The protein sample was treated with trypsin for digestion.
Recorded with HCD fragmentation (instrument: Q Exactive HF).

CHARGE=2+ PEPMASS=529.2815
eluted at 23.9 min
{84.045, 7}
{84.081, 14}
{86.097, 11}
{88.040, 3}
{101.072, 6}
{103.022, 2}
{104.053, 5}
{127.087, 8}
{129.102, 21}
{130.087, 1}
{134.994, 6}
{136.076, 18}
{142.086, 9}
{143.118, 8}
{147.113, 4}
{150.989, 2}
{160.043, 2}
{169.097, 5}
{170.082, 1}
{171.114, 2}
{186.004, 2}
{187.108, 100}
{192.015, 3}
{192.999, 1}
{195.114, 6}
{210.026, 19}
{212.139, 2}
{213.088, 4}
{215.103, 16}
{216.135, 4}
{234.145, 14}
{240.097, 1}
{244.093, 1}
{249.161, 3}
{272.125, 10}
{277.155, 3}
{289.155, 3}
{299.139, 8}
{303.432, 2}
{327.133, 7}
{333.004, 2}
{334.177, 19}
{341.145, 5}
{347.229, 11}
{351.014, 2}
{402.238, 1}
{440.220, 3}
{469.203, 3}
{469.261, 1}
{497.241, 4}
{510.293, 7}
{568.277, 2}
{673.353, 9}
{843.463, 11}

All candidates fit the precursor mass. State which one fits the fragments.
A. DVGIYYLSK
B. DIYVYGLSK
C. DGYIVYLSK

(A)
Ion types: b and y; matched: 8 for A, 3 for B and 4 for C.

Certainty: very high, 99%
Peak annotations: 84.08 = Imm-K-NH3; 86.10 = Imm-L/I; 88.04 = a1; 129.10 = y1-H2O; 130.09 = y1-NH3; 136.08 = Imm-Y; 143.12 = internal GI-CO; 147.11 = y1; 171.11 = internal GI; 187.11 = a2; 215.10 = b2; 216.14 = y2-H2O; 234.15 = y2; 249.16 = internal IY-CO; 272.13 = b3; 277.16 = internal IY; 299.14 = internal YY-CO; 327.13 = internal YY; 334.18 = internal GIY; 347.23 = y3; 440.22 = internal IYY; 497.24 = internal GIYY; 510.29 = y4; 673.35 = y5; 843.46 = y7